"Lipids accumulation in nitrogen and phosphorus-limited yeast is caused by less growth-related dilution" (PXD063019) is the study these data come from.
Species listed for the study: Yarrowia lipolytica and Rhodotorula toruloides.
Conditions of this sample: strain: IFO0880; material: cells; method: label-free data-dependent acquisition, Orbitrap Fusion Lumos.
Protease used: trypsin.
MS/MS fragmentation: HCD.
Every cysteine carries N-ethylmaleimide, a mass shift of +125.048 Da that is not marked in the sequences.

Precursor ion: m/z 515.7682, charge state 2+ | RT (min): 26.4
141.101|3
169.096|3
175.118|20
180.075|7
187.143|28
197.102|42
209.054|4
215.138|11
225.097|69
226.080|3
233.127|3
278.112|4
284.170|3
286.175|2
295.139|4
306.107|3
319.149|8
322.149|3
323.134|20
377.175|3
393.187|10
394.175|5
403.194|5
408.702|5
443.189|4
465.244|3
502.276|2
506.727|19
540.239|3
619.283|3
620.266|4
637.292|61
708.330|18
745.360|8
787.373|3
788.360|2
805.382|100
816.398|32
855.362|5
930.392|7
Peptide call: TLANEAFHK - very high, 99%
PTMs: none
Calculated mass: 1029.5243 Da
Precursor mass error: -2.4 ppm
Bond coverage: 5 of 8
Organism: Rhodotorula toruloides
Neutral mass: 1029.522 Da
Ion assignments: 187.143: a2; 215.138: b2; 284.170: y2; 286.175: b3; 408.702: y7^2; 465.244: y8^2; 502.276: y4; 745.360: y6; 816.398: y7